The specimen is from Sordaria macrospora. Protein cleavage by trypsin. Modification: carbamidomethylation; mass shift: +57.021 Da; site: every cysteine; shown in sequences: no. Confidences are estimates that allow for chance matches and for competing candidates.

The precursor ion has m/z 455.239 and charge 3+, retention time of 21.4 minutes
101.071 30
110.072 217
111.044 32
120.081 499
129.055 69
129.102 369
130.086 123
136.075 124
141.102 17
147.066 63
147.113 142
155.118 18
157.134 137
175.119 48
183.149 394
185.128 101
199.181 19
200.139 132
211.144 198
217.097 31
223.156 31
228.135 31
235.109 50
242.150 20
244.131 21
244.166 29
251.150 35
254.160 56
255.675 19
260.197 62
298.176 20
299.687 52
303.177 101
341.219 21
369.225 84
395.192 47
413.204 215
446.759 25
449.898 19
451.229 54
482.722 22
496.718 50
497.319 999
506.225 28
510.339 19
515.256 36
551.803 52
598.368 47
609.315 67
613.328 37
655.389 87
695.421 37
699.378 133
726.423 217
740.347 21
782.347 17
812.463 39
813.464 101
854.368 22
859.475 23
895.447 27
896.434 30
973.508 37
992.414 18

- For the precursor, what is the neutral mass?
  1362.695 Da, obtained as 3 × (m/z − 1.00728).

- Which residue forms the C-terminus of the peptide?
  K (lysine).

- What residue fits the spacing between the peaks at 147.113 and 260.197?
  A residue mass of 113.084, that of leucine or isoleucine (L/I), matches the observed gap of 113.084.

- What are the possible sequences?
  FDKDYGQHILK
Conf.: 0.99

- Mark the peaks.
  - 147.11: y1
- 260.20: y2
- 510.34: y4
- 255.68: y4²⁺
- 695.42: y6
- 973.51: y8
- 506.23: b4
- 854.37: b7
- 129.10: y1-H2O
- 130.09: y1-NH3
- 235.11: a2
- 101.07: immonium Q
- 110.07: immonium H
- 120.08: immonium F
- 136.08: immonium Y